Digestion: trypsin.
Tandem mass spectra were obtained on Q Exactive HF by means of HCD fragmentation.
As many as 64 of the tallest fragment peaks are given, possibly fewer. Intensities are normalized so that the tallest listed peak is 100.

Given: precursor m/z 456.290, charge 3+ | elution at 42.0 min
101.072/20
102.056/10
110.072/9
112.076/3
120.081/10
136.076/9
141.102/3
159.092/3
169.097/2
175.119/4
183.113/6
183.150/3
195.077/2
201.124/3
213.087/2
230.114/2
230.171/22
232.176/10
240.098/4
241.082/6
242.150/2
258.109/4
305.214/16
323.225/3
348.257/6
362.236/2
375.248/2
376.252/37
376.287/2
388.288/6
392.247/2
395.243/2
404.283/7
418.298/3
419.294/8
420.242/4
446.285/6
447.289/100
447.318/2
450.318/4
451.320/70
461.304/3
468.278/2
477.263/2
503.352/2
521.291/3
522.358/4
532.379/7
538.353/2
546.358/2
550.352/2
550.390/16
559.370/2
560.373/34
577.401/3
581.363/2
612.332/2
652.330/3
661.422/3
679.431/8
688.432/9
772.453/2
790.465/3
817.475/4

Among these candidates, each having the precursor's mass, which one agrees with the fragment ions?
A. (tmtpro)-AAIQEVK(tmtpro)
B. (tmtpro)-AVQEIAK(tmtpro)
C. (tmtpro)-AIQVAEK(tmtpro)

Answer: A

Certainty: almost certain, 98%
Peak identities: 451.32 y1; 550.39 y2; 679.43 y3; 376.25 b1; 447.29 b2; 560.37 b3; 688.43 b4; 817.48 b5; 661.42 y3-H2O; 790.47 y4-NH3; 395.24 y4-H2O++; 348.26 a1; 419.29 a2; 532.38 a3; 230.11 int(QE-CO); 240.10 int(QE-H2O); 242.15 int(IQ); 258.11 int(QE); 101.07 Q immonium; 102.06 E immonium; 305.21 intact tag